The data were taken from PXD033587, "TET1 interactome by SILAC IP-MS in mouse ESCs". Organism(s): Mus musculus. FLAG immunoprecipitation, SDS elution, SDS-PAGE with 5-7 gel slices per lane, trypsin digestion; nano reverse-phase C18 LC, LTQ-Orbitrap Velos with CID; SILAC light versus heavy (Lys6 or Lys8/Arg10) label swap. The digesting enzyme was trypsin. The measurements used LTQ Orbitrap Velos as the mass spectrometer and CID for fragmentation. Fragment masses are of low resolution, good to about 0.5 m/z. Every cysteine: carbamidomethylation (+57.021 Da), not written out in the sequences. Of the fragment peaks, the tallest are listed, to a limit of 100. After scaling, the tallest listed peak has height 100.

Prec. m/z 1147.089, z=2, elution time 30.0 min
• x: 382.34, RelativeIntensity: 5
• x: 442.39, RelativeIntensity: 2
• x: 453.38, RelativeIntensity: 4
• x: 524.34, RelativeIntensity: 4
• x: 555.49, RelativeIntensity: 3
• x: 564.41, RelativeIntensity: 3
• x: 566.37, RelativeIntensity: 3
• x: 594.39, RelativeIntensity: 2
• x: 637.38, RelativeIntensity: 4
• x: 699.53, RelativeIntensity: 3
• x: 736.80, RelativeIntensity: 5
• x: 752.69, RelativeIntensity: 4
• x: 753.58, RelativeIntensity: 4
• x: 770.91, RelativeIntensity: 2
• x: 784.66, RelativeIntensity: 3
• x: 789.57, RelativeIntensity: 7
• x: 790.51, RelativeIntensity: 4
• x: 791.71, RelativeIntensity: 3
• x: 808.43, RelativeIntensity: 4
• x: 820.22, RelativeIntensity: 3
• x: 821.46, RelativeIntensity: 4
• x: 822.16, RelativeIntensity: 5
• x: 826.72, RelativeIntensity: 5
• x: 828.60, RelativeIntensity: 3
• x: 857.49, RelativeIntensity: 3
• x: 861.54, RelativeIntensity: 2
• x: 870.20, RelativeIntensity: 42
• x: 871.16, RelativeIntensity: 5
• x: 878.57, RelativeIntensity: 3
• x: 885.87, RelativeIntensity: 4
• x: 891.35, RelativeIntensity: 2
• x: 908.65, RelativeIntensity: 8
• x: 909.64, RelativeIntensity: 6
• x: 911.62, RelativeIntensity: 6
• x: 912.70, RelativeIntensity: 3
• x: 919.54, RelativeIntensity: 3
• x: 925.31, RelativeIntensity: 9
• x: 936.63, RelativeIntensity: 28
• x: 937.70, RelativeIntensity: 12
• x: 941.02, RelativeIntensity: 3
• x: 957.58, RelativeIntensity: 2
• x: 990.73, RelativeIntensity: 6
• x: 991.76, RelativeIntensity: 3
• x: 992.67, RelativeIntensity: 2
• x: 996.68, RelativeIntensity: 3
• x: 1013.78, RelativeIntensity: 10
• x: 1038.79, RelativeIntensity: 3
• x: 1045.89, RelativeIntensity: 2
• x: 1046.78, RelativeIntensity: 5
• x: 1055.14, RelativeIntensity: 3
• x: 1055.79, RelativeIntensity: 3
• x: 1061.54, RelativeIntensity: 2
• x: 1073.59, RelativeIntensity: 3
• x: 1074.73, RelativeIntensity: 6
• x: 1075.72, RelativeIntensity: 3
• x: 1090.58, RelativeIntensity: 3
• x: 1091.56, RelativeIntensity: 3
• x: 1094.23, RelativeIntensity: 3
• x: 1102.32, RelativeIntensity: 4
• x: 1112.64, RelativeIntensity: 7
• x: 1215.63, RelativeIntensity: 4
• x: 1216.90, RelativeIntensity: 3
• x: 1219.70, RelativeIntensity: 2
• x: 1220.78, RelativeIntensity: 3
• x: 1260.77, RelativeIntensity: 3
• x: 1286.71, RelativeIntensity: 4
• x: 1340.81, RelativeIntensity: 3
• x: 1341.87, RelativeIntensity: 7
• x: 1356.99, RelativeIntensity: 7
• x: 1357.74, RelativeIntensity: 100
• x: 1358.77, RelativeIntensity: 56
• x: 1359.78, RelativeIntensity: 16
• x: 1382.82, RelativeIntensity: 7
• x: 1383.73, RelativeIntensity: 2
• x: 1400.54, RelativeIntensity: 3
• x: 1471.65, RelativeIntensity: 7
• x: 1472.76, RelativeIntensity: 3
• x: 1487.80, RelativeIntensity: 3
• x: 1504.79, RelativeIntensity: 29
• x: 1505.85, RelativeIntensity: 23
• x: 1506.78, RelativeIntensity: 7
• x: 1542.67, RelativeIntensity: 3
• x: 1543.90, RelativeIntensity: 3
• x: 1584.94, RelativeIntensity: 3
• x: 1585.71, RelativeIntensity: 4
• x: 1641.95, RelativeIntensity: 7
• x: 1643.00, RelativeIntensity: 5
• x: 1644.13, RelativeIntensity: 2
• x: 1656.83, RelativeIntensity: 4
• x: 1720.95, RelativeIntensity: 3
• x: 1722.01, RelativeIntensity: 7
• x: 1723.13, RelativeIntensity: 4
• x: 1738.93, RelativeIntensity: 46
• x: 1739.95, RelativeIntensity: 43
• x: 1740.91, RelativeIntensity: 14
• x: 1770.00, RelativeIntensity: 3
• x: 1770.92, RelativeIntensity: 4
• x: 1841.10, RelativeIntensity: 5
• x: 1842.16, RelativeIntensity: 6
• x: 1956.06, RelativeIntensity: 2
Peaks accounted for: 453.38 = y4; 911.62 = y8; 1074.73 = y9; 1260.77 = y11; 1357.74 = y12; 1504.79 = y13; 1641.95 = y14; 1738.93 = y15; 870.20 = y15^2; 1055.14 = y18^2; 555.49 = b5; 789.57 = b7; 936.63 = b8; 1219.70 = b11; 1382.82 = b12; 1656.83 = b14; 1770.00 = b15; 1841.10 = b16; 1013.78 = b18^2; 1340.81 = y12-NH3; 1487.80 = y13-NH3; 1720.95 = y15-H2O; 1722.01 = y15-NH3; 925.31 = y16-H2O^2; 919.54 = b8-NH3; 908.65 = a8; 790.51 = b7 13C; 912.70 = y8 13C; 937.70 = b8 13C; 1075.72 = y9 13C; 1358.77 = y12 13C; 1383.73 = b12 13C; 1505.85 = y13 13C; 1643.00 = y14 13C; 1723.13 = y15-NH3 13C; 1739.95 = y15 13C; 1842.16 = b16 13C
Top candidate: AIELQPHFPDAYCNLANALK(+8), confident
Bonds covered: 12 of 19